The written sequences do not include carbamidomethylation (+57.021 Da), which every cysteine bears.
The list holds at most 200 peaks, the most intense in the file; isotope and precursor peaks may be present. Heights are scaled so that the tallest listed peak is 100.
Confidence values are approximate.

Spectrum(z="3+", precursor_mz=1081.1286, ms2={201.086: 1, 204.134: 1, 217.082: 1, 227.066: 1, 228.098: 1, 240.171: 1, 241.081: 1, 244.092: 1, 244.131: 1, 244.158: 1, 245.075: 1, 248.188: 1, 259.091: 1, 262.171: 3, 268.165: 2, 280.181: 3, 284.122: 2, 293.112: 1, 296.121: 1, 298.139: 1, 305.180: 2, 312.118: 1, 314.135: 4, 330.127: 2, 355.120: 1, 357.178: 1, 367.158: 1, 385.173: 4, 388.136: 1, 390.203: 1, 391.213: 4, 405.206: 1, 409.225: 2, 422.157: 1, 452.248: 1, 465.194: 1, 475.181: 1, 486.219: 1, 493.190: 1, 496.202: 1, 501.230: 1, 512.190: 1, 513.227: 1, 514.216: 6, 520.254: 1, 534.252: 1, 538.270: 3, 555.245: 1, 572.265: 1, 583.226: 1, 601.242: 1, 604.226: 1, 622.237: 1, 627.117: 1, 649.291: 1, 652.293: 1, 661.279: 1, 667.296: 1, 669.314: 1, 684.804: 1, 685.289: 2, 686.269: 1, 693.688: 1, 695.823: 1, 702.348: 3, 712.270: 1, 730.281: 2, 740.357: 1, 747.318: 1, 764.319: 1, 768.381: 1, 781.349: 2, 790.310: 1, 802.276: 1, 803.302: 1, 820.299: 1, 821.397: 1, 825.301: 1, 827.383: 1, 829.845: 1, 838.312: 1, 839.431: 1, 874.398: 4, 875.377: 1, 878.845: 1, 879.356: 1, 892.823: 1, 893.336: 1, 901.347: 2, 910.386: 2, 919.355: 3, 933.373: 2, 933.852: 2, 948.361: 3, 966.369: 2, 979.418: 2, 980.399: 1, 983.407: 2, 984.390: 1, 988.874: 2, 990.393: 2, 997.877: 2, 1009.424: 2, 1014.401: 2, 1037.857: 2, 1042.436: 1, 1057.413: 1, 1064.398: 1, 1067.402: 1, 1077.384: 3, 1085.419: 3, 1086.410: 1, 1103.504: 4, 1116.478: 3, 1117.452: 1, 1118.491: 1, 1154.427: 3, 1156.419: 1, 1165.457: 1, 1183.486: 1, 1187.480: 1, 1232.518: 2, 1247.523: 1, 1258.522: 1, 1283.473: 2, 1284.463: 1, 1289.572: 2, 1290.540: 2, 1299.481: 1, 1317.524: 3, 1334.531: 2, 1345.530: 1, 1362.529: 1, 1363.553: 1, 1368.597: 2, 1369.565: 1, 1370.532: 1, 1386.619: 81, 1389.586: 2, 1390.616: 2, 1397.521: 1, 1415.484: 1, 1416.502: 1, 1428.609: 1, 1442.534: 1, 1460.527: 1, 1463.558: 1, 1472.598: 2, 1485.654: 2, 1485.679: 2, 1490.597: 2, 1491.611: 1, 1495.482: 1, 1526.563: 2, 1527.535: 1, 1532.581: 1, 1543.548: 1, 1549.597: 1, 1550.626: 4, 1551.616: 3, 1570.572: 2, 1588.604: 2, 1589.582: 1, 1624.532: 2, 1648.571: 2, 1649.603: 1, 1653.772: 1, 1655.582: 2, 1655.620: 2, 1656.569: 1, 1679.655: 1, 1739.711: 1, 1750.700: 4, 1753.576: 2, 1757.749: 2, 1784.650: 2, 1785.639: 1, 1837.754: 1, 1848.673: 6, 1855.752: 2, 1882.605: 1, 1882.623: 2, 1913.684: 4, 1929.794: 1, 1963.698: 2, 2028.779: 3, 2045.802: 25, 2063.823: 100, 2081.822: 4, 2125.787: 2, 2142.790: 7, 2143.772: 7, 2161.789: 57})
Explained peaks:
201.086	b2
204.134	y2
268.165	int. PAV
284.122	int. PGE
305.180	y3
312.118	b3-18
330.127	b3
385.173	int. PGET
452.248	y4
501.230	int. KEDQ
513.227	int. PGETQ
684.804	y13-18^2
685.289	y13-17^2
702.348	y6
827.383	y16^2
874.398	y8
878.845	b15^2
1103.504	y10
1232.518	y11
1289.572	y12
1317.524	a11
1345.530	b11
1368.597	y13-18
1369.565	y13-17
1386.619	y13
1442.534	b12-18
1460.527	b12
1485.679	y14
1570.572	b13-18
1588.604	b13
1653.772	y16
1837.754	b16-18
1855.752	b16
Top candidate: EAEY(+79.97)EESVAKEDQPAVPGETQGDSYFTGK
Reliability: 45%
Alternative assignments: EAEYEES(+79.97)VAKEDQPAVPGETQGDSYFTGK [45%]
Positional isomers that this scan does not fully resolve.
Observed mass: 3240.364 Da

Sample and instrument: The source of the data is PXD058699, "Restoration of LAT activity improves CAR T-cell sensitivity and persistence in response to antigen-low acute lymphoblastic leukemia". Species of origin: Homo sapiens. The peptides come from proteins digested with trypsin. Note that the instrument was Q Exactive HF-X. Multiply charged fragments may be listed at their singly charged m/z, since the data were charge-deconvoluted.